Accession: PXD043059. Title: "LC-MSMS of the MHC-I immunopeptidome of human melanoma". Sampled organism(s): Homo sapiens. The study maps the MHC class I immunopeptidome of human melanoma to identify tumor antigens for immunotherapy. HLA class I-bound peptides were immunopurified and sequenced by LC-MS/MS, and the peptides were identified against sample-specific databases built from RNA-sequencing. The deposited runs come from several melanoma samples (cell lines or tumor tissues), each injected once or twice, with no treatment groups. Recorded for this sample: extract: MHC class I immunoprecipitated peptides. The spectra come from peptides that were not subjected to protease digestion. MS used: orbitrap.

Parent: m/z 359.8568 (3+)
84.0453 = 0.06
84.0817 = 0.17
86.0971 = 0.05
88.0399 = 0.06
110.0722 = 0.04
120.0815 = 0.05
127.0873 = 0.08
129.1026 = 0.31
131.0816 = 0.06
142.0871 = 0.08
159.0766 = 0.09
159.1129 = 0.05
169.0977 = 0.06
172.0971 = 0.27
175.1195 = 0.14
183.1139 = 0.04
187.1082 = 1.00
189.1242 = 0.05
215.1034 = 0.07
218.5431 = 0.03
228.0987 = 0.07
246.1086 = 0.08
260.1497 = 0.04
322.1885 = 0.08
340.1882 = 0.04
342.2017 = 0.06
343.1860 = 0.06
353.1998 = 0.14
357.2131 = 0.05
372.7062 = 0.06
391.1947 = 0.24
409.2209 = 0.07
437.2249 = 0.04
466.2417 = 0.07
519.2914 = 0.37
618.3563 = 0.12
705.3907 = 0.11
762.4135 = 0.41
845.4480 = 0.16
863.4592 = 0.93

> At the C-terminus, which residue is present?
The residue is arginine (R).

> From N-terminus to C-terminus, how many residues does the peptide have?
It contains 10 residues.

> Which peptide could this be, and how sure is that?
1. DVTGSVKSER (confidence 0.99)

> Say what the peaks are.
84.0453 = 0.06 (immonium E-H2O)
84.0817 = 0.17 (immonium K-NH3)
86.0971 = 0.05 (?)
88.0399 = 0.06 (a1)
110.0722 = 0.04 (?)
120.0815 = 0.05 (?)
127.0873 = 0.08 (?)
129.1026 = 0.31 (?)
131.0816 = 0.06 (internal TG-CO)
142.0871 = 0.08 (?)
159.0766 = 0.09 (internal TG)
159.1129 = 0.05 (?)
169.0977 = 0.06 (?)
172.0971 = 0.27 (?)
175.1195 = 0.14 (y1)
183.1139 = 0.04 (?)
187.1082 = 1.00 (a2)
189.1242 = 0.05 (?)
215.1034 = 0.07 (b2)
218.5431 = 0.03 (?)
228.0987 = 0.07 (internal TGS-H2O)
246.1086 = 0.08 (internal TGS)
260.1497 = 0.04 (y4 2+)
322.1885 = 0.08 (?)
340.1882 = 0.04 (?)
342.2017 = 0.06 (?)
343.1860 = 0.06 (?)
353.1998 = 0.14 (y6 2+)
357.2131 = 0.05 (?)
372.7062 = 0.06 (y7-H2O 2+)
391.1947 = 0.24 (y3)
409.2209 = 0.07 (?)
437.2249 = 0.04 (?)
466.2417 = 0.07 (?)
519.2914 = 0.37 (y4)
618.3563 = 0.12 (y5)
705.3907 = 0.11 (y6)
762.4135 = 0.41 (y7)
845.4480 = 0.16 (y8-H2O)
863.4592 = 0.93 (y8)

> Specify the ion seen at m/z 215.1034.
mz=215.1034; ion=b2; description=the first 2 residues (DV), charge 1+